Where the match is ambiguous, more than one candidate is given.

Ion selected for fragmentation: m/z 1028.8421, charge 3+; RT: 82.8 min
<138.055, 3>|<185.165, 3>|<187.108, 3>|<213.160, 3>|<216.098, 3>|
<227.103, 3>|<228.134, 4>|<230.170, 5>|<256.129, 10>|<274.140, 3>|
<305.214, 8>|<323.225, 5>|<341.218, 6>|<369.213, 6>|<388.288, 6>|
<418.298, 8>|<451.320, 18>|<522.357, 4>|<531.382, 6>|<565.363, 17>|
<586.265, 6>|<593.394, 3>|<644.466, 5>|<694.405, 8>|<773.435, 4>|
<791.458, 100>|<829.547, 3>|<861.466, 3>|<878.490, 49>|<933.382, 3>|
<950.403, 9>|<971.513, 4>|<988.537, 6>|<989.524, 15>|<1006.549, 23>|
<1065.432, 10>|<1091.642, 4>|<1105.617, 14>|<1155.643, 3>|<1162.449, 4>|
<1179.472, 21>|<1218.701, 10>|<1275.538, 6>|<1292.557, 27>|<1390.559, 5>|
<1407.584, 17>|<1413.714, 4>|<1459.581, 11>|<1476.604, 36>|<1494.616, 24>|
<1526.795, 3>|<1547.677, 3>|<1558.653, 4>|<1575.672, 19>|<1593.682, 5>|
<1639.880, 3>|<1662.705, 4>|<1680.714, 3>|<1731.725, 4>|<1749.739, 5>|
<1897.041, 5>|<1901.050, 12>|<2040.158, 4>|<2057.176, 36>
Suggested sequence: TGPLGC(+57.02)SNYDNLDSVSSVLVQSPENK(+304.21)
Assignment confidence: high, 99%
Elemental formula: C124[13C]7H211N33[15N]2O48S | Explained intensity: 78% | Bond coverage: 19 of 25 | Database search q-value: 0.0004 | Precursor neutral mass: 3083.504 Da
Marked peaks:
<138.055, 3> unassigned|<185.165, 3> internal-VL-CO|<187.108, 3> internal-SV|<213.160, 3> internal-VL|<216.098, 3> internal-QS|
<227.103, 3> internal-PE|<228.134, 4> a3|<230.170, 5> unassigned|<256.129, 10> b3|<274.140, 3> internal-SVS|
<305.214, 8> tag ion|<323.225, 5> unassigned|<341.218, 6> a4|<369.213, 6> b4|<388.288, 6> unassigned|
<418.298, 8> unassigned|<451.320, 18> y1|<522.357, 4> unassigned|<531.382, 6> unassigned|<565.363, 17> y2|
<586.265, 6> b6|<593.394, 3> unassigned|<644.466, 5> unassigned|<694.405, 8> y3|<773.435, 4> unassigned|
<791.458, 100> y4|<829.547, 3> unassigned|<861.466, 3> y5-NH3|<878.490, 49> y5|<933.382, 3> b9-NH3|
<950.403, 9> b9|<971.513, 4> unassigned|<988.537, 6> y6-H2O|<989.524, 15> y6-NH3|<1006.549, 23> y6|
<1065.432, 10> b10|<1091.642, 4> unassigned|<1105.617, 14> y7|<1155.643, 3> unassigned|<1162.449, 4> b11-NH3|
<1179.472, 21> b11|<1218.701, 10> y8|<1275.538, 6> b12-NH3|<1292.557, 27> b12|<1390.559, 5> b13-NH3|
<1407.584, 17> b13|<1413.714, 4> unassigned|<1459.581, 11> unassigned|<1476.604, 36> b14-H2O|<1494.616, 24> b14|
<1526.795, 3> unassigned|<1547.677, 3> unassigned|<1558.653, 4> unassigned|<1575.672, 19> b15-H2O|<1593.682, 5> b15|
<1639.880, 3> unassigned|<1662.705, 4> b16-H2O|<1680.714, 3> b16|<1731.725, 4> unassigned|<1749.739, 5> b17-H2O|
<1897.041, 5> unassigned|<1901.050, 12> unassigned|<2040.158, 4> unassigned|<2057.176, 36> unassigned

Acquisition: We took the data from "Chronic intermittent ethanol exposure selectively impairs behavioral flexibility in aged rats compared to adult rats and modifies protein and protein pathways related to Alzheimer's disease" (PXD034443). Material from Rattus norvegicus was analysed. Young adult (8 weeks) and aged (70 weeks) rats received ethanol or water by gavage every other day ten times, then were tested for spatial memory and behavioral flexibility. Hippocampal proteomes and phosphoproteomes were compared between ethanol- and water-treated rats within each age group using TMTpro multiplexing, with one plex per age group fractionated into many runs. Conditions of this sample: material: hippocampus; time: young adult (8 weeks old at start); tmt mix: ethanol gavage and water gavage rats; fraction: 17. Protease for the digest: trypsin. Mass spectrometer: Q Exactive HF.